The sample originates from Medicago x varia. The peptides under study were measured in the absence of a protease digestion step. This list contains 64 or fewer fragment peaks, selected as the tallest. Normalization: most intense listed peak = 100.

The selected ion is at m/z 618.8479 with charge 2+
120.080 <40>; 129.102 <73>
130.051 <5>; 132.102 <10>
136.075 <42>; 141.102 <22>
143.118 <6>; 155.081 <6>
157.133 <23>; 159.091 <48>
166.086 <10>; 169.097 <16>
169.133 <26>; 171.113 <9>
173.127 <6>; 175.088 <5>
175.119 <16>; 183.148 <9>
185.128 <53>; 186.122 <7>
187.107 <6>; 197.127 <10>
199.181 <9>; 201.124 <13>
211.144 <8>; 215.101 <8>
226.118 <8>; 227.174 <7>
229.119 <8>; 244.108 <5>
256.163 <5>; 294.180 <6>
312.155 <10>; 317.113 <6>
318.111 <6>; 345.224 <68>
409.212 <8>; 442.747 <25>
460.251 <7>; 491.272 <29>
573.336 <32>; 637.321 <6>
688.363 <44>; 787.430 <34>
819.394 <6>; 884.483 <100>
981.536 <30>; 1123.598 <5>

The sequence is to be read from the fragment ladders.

A precursor at m/z 618.8479 with charge 2+ means a neutral mass of 1235.681 Da.

The y ions, taken from the C-terminus, build up from water plus a proton (19.018):
y1 175.119: +156.101 = R
y3 345.224: +170.105 = a gap (could be A + V, or G + L/I, in either order)
y4 460.251: +115.027 = D
y5 573.336: +113.085 = L/I
y6 688.363: +115.027 = D
y7 787.430: +99.067 = V
y8 884.483: +97.053 = P
y9 981.536: +97.053 = P
From the final y ion to the full peptide (MH+): 255.15 = a gap (could be R + V, in either order)

b series, reading in from the N-terminus, initial value a proton (1.007):
b2 185.128: +184.121 = a gap (could be A + L/I, in either order)
b3 256.163: +71.035 = A

Together the steps give <184.121>APPVDLD<170.105>R, with each open stretch written as its mass. Any L could be I.

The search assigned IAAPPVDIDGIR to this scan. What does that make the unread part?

The gap of 184.121 is IA, calculated 184.121.
The gap of 170.105 is GI, calculated 170.106.
Its calculated mass is 1235.687 Da, and the precursor gives 1235.681.

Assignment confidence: 0.99
Labelled peaks:
141.102	int. AP-CO
143.118	int. GI-CO
157.133	a2
169.097	int. AP
169.133	int. PV-CO
171.113	int. GI
175.119	y1
185.128	b2
187.107	int. VD-CO
197.127	int. PV
201.124	int. DI-CO
215.101	int. VD
229.119	int. DI
256.163	b3
294.180	int. PPV
312.155	int. PVD
345.224	y3
442.747	y8 2+
460.251	y4
491.272	y9 2+
573.336	y5
637.321	int. PPVDID
688.363	y6
787.430	y7
884.483	y8
981.536	y9